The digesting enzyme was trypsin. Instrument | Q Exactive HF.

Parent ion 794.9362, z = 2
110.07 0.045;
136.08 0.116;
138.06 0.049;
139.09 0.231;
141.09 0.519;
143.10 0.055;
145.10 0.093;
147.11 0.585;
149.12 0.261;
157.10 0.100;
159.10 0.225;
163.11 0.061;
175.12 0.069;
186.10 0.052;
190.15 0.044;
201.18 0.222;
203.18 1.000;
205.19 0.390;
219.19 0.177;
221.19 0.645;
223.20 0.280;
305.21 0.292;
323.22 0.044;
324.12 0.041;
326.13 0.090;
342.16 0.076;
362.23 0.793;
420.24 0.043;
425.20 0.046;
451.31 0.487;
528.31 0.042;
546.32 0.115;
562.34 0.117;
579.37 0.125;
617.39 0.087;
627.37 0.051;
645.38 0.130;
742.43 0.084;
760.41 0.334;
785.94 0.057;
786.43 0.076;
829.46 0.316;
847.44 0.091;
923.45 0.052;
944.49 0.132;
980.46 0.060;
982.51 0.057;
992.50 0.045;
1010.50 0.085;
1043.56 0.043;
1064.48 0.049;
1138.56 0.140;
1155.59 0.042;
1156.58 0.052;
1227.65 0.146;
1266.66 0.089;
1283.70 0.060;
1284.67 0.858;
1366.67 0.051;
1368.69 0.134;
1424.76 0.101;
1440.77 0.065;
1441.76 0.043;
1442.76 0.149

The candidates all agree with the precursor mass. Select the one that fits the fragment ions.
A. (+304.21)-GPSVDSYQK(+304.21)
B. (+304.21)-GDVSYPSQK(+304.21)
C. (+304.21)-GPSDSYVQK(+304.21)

Select A ((+304.21)-GPSVDSYQK(+304.21)).

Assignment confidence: confident
Peak assignments: 136.08 is imm Y; 362.23 is b1; 451.31 is y1; 528.31 is b3-H2O; 546.32 is b3; 562.34 is y2-NH3; 579.37 is y2; 617.39 is a4; 627.37 is b4-H2O; 645.38 is b4; 742.43 is y3; 760.41 is b5; 785.94 is parent-H2O++; 786.43 is parent-NH3++; 829.46 is y4; 847.44 is b6; 944.49 is y5; 982.51 is a7; 992.50 is b7-H2O; 1010.50 is b7; 1043.56 is y6; 1138.56 is b8; 1227.65 is y8